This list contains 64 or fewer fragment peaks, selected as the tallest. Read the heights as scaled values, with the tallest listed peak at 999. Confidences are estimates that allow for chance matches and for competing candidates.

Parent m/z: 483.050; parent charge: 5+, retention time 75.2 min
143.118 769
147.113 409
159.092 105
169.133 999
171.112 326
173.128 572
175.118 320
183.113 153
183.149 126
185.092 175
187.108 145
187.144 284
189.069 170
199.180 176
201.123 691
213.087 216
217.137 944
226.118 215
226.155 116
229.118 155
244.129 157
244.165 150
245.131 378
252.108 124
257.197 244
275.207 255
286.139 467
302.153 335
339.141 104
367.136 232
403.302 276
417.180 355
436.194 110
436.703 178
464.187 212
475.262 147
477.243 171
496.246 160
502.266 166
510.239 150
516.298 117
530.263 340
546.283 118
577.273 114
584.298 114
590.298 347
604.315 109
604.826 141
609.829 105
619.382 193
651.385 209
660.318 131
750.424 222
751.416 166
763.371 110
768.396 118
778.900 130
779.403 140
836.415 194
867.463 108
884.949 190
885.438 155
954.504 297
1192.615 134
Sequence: IMGLDLPDGGHLTHGFMTDKKK
How sure: confident, 99%
Modifications: none; Theoretical neutral mass: 2410.2137 Da; Intensity explained: 44%; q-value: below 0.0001; Protein's organism: Equus caballus; Stretches of unproven order: I1-M2, L4-D5, G9-L12, G15-F16, T18-D19
Fragment assignments:
mz,ion
147.113,y1
275.207,y2
403.302,y3
619.382,y5
750.424,y6
954.504,y8
546.283,y9^2
1192.615,y10
778.900,y14^2
836.415,y15^2
884.949,y16^2
590.298,y16^3
245.131,b2
302.153,b3
530.263,b5
257.197,y2-H2O
217.137,a2
502.266,a5
252.108,GGH internal
286.139,GLD internal
367.136,DGGH internal
417.180,MGLD internal
464.187,PDGGH internal
577.273,PDGGHL internal
779.403,y14^2 M+1

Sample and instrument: The sample was prepared from Equus caballus. Proteins were cut into peptides with trypsin. The spectra were recorded with HCD fragmentation.